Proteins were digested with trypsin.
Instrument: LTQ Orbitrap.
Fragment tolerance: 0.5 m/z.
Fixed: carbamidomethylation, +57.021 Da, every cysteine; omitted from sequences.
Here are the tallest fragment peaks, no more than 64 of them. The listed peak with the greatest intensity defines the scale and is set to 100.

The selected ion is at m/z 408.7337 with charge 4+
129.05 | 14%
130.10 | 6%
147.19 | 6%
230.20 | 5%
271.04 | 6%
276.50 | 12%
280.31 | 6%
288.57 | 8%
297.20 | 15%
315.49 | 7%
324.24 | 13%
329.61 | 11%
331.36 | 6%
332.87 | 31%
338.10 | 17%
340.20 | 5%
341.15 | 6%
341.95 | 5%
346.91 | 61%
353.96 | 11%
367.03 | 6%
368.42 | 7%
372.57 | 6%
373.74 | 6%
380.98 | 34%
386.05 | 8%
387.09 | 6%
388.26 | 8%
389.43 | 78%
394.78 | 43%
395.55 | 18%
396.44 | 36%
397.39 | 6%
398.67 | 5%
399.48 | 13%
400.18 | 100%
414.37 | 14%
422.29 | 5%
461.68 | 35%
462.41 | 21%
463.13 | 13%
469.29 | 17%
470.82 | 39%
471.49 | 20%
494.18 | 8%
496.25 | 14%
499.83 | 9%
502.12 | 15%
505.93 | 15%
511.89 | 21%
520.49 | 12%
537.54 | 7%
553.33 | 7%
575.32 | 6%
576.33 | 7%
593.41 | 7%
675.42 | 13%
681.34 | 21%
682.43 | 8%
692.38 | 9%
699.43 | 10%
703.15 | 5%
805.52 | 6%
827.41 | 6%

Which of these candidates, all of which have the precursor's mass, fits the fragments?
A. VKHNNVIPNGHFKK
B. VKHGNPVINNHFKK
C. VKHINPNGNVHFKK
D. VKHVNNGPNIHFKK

The answer is A, VKHNNVIPNGHFKK. Matches (b and y ions) = 18 for A, 10 for B, 13 for C and 11 for D.

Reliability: 99%
Fragment annotation: 346.91 = b6++, 470.82 = y8++, 511.89 = y13+++ or y9-NH3++, 469.29 = y12+++, 297.20 = b5++, 129.05 = y1-H2O+, 496.25 = b13+++, 414.37 = y7++, 675.42 = b6-NH3+, 520.49 = y9++, 692.38 = b6+, 499.83 = b9-H2O++, 593.41 = b5+, 537.54 = b10++, 576.33 = b5-NH3+, 827.41 = y7+, 280.31 = y4++, 575.32 = b5-H2O+, 805.52 = b7+, 147.19 = y1+, 422.29 = y3+, 703.15 = y12++